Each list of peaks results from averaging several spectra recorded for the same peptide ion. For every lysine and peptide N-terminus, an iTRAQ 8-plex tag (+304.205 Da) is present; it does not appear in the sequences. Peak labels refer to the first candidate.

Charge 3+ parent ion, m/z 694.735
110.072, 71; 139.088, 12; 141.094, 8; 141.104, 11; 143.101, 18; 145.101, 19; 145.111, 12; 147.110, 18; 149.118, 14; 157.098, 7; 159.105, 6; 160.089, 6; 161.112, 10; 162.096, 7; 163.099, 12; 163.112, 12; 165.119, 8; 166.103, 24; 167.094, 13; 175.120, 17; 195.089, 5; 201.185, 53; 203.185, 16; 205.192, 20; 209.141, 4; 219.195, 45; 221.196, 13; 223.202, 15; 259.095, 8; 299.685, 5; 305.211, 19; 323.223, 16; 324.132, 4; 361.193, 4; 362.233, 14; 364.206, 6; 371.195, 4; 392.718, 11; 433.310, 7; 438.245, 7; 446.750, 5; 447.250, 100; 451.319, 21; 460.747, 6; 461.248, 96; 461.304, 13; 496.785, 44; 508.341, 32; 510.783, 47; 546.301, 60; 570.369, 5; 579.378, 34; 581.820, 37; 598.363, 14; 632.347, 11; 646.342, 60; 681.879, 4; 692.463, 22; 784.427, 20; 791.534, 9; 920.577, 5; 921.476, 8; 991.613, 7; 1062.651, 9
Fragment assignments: 451.32 [y1] | 508.34 [y2] | 579.38 [y3] | 692.46 [y4] | 791.53 [y5] | 920.58 [y6] | 991.61 [y7] | 1062.65 [y8] | 362.23 [b1] | 461.30 [b2] | 598.36 [b3] | 299.69 [b3(2+)] | 364.21 [b4(2+)] | 784.43 [b5] | 392.72 [b5(2+)] | 461.25 [b6(2+)] | 510.78 [b7(2+)] | 546.30 [b8(2+)] | 581.82 [b9(2+)] | 646.34 [b10(2+)] | 433.31 [a2] | 570.37 [a3] | 167.09 [GH-CO internal] | 195.09 [GH internal] | 324.13 [HEG internal] | 371.20 [VAAE internal] | 110.07 [immonium H] | 305.21 [whole tag]
Leading candidate: GVHEGHVAAEVIAGK
Posterior probability: 99%
Modifications: only the fixed ones
Formula: C78[13C]14H152N26[15N]2O26
Monoisotopic mass: 2081.1843 Da
Intensity explained: 52%
Bond coverage: 14 of 14
Species: Escherichia coli

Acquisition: Source organism: Escherichia coli. Fragment ions were generated by HCD.